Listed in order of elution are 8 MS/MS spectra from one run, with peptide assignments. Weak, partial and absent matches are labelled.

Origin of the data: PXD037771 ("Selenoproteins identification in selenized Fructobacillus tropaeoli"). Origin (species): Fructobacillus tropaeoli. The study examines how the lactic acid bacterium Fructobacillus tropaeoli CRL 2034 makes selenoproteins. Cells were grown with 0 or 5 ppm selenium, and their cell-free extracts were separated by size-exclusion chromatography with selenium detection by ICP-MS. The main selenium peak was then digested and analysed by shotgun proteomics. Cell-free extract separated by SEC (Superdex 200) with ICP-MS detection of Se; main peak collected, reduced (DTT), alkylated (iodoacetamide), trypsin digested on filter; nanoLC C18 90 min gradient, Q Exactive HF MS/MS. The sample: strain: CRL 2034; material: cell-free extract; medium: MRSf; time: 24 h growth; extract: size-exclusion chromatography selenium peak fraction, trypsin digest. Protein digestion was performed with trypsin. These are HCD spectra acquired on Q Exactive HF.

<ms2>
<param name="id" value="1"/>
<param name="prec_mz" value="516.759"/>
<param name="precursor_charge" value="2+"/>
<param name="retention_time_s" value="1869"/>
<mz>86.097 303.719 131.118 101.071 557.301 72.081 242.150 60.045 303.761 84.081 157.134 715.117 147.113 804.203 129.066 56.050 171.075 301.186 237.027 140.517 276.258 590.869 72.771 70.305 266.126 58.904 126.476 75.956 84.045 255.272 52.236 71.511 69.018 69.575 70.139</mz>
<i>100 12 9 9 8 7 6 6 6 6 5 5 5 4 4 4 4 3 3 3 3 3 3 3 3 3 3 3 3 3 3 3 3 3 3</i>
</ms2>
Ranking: unidentified

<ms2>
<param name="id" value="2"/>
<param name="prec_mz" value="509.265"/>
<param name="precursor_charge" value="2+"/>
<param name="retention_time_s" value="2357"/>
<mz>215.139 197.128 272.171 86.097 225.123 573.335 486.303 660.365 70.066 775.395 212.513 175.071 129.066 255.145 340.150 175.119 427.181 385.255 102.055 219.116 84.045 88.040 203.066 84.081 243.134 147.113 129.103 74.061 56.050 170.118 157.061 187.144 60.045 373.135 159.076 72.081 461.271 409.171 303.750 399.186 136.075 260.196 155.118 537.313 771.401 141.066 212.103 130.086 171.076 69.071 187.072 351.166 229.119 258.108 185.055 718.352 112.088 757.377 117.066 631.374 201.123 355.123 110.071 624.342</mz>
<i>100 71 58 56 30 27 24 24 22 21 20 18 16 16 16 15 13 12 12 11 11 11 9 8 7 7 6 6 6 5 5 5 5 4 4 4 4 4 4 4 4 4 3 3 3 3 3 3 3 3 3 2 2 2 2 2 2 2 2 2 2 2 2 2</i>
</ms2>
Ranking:
  EIDSSTIPR | very high
Labelled peaks:
* 60.045 = imm. S
* 70.066 = imm. P
* 74.061 = imm. T
* 84.045 = imm. E-H2O
* 86.097 = imm. L/I
* 88.040 = imm. D
* 102.055 = a1+
* 112.088 = imm. R-NH3
* 157.061 = internal SS-H2O
* 175.071 = internal SS
* 175.119 = y1+
* 185.055 = internal DS-H2O
* 201.123 = internal ID-CO
* 203.066 = internal DS
* 215.139 = a2+
* 225.123 = b2-H2O+
* 229.119 = internal ID
* 243.134 = b2+
* 255.145 = y2-NH3+
* 272.171 = y2+
* 340.150 = b3-H2O+
* 385.255 = y3+
* 427.181 = b4-H2O+
* 486.303 = y4+
* 573.335 = y5+
* 660.365 = y6+
* 757.377 = y7-H2O+
* 775.395 = y7+

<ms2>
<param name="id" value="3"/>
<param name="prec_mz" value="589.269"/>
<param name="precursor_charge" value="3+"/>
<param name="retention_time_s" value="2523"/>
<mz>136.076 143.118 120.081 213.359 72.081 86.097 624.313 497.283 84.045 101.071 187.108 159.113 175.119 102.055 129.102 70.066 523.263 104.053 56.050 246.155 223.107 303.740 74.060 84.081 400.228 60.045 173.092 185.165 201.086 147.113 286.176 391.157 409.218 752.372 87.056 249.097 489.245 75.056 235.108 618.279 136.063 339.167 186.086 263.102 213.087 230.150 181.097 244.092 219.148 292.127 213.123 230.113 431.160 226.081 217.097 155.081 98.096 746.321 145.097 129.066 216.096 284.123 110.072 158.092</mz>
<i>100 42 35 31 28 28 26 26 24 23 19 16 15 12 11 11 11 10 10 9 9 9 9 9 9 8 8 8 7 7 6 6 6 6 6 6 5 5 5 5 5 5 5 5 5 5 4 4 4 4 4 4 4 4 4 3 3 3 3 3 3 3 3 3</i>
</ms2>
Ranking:
  FDQTAEASYQTNYAR selected as M+1 | high
Labelled peaks:
* 60.045 = imm. S
* 74.060 = imm. T
* 84.045 = imm. E-H2O
* 87.056 = imm. N
* 101.071 = imm. Q
* 102.055 = imm. E
* 120.081 = imm. F
* 136.076 = imm. Y
* 158.092 = y1-NH3+
* 175.119 = y1+
* 235.108 = a2+
* 246.155 = y2+
* 263.102 = b2+
* 391.157 = b3+
* 409.218 = y3+
* 523.263 = y4+
* 624.313 = y5+
* 752.372 = y6+

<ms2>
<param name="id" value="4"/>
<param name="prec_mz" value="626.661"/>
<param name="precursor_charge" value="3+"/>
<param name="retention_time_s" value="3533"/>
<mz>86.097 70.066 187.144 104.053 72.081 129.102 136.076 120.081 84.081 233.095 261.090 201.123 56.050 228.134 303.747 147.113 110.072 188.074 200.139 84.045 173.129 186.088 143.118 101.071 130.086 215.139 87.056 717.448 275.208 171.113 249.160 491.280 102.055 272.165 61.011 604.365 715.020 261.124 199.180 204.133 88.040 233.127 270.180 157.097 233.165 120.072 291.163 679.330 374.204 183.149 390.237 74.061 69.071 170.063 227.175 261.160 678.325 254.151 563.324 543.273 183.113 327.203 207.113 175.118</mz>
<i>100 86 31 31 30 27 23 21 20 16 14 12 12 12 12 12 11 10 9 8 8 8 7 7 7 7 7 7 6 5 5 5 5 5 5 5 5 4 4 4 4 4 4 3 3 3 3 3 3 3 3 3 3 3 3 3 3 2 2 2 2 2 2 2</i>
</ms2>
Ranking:
  MEANLDNPYILITDKK | high
Labelled peaks:
* 70.066 = imm. P
* 74.061 = y1++
* 84.045 = imm. E-H2O
* 84.081 = imm. K-NH3
* 86.097 = imm. L/I
* 87.056 = imm. N
* 88.040 = imm. D
* 102.055 = imm. E
* 104.053 = imm. M
* 129.102 = y1-H2O+
* 130.086 = y1-NH3+
* 136.076 = imm. Y
* 147.113 = y1+
* 186.088 = internal AN
* 187.144 = internal IT-CO
* 199.180 = internal IL-CO
* 200.139 = internal NL-CO
* 215.139 = internal IT
* 227.175 = internal IL
* 228.134 = internal NL
* 233.095 = a2+
* 233.127 = internal PY-CO
* 261.090 = b2+
* 261.124 = internal PY
* 275.208 = y2+
* 390.237 = y3+
* 491.280 = y4+
* 604.365 = y5+
* 717.448 = y6+

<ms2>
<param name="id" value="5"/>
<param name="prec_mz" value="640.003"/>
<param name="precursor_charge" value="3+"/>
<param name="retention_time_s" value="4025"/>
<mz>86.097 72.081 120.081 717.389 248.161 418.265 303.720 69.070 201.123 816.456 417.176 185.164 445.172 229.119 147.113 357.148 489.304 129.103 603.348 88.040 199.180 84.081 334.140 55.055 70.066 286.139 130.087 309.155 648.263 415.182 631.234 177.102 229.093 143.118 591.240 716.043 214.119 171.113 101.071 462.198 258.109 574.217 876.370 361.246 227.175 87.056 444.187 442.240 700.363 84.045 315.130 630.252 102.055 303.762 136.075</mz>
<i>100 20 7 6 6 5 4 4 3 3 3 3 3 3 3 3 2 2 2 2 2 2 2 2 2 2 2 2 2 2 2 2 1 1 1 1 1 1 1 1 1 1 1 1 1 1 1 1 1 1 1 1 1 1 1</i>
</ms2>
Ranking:
  QEGFEGIDILVNNAGITK | very high
Labelled peaks:
* 72.081 = imm. V
* 84.045 = imm. E-H2O
* 84.081 = imm. K-NH3
* 86.097 = imm. L/I
* 87.056 = imm. N
* 88.040 = imm. D
* 101.071 = a1+
* 102.055 = imm. E
* 120.081 = imm. F
* 129.103 = y1-H2O+
* 130.087 = y1-NH3+
* 143.118 = internal GI-CO
* 147.113 = y1+
* 171.113 = internal GI
* 199.180 = internal IL-CO
* 201.123 = y4-NH3++
* 214.119 = internal VN
* 227.175 = internal IL
* 229.093 = internal NN
* 229.119 = internal ID
* 248.161 = y2+
* 258.109 = b2+
* 286.139 = internal GID
* 315.130 = b3+
* 334.140 = internal EGF
* 361.246 = y3+
* 415.182 = internal EGID
* 418.265 = y4+
* 444.187 = b4-H2O+
* 445.172 = b4-NH3+
* 462.198 = b4+
* 489.304 = y5+
* 574.217 = b5-NH3+
* 591.240 = b5+
* 603.348 = y6+
* 630.252 = b6-H2O+
* 631.234 = b6-NH3+
* 648.263 = b6+
* 700.363 = y7-NH3+
* 717.389 = y7+
* 816.456 = y8+
* 876.370 = b8+

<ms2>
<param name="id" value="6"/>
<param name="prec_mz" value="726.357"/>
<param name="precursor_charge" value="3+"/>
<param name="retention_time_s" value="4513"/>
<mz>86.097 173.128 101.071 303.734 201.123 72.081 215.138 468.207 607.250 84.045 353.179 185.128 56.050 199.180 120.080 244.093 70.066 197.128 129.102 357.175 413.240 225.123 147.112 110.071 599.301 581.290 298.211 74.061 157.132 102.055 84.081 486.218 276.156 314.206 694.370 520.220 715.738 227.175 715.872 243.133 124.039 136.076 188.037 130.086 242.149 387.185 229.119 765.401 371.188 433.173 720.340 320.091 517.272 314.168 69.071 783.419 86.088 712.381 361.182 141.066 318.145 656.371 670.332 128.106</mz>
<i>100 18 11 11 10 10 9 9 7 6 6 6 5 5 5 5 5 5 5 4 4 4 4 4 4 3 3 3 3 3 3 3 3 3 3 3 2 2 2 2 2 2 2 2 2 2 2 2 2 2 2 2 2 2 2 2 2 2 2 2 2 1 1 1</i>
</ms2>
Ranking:
  ELQDIIAILGM[+15.9949]DELSDEEK | very high
Labelled peaks:
* 74.061 = y1++
* 84.045 = imm. E-H2O
* 84.081 = imm. K-NH3
* 86.097 = imm. L/I
* 101.071 = imm. Q
* 102.055 = a1+
* 129.102 = y1-H2O+
* 130.086 = y1-NH3+
* 147.112 = y1+
* 157.132 = internal IA-CO
* 173.128 = internal LS-CO
* 185.128 = internal IA
* 199.180 = internal II-CO
* 201.123 = internal LS
* 215.138 = a2+
* 225.123 = b2-H2O+
* 227.175 = internal II
* 229.119 = internal DI
* 242.149 = internal LQ
* 243.133 = b2+
* 244.093 = internal QD
* 276.156 = y2+
* 298.211 = internal IIA
* 318.145 = internal LGM[+15.9949]
* 320.091 = internal GM[+15.9949]D
* 353.179 = b3-H2O+
* 357.175 = internal LQD
* 371.188 = b3+
* 387.185 = y3-H2O+
* 413.240 = internal DIIA
* 433.173 = internal LGM[+15.9949]D
* 468.207 = b4-H2O+
* 486.218 = b4+
* 520.220 = y4+
* 581.290 = b5-H2O+
* 599.301 = b5+
* 607.250 = y5+
* 694.370 = b6-H2O+
* 712.381 = b6+
* 720.340 = y6+
* 765.401 = b7-H2O+
* 783.419 = b7+

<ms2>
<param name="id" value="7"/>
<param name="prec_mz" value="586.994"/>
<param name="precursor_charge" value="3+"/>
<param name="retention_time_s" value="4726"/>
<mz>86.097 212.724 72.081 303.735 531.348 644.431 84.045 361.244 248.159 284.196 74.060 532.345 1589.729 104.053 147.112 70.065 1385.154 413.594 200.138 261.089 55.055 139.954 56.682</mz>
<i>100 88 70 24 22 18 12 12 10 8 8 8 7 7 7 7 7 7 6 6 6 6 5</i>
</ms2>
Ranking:
  QVMEQATDVLLGILTK | high
Labelled peaks:
* 72.081 = imm. V
* 74.060 = y1++
* 84.045 = imm. E-H2O
* 86.097 = imm. L/I
* 104.053 = imm. M
* 147.112 = y1+
* 200.138 = a2+
* 248.159 = y2+
* 261.089 = internal ME
* 284.196 = internal LLG
* 361.244 = y3+
* 531.348 = y5+
* 644.431 = y6+

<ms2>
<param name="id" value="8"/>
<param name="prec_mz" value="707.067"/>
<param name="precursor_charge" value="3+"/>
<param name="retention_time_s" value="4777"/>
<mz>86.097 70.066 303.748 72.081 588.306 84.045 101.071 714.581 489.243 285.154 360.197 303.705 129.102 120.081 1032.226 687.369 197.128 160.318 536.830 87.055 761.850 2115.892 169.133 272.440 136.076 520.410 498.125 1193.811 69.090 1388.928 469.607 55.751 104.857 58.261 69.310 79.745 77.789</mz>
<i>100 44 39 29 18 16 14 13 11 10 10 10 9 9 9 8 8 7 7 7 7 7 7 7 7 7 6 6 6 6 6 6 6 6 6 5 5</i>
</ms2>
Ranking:
  IGNIQDILPVLQQVVEQGR | high
Labelled peaks:
* 70.066 = imm. P
* 72.081 = imm. V
* 84.045 = imm. E-H2O
* 86.097 = imm. L/I
* 87.055 = imm. N
* 101.071 = imm. Q
* 169.133 = internal PV-CO
* 197.128 = internal PV
* 285.154 = b3+
* 360.197 = y3+
* 489.243 = y4+
* 588.306 = y5+
* 687.369 = y6+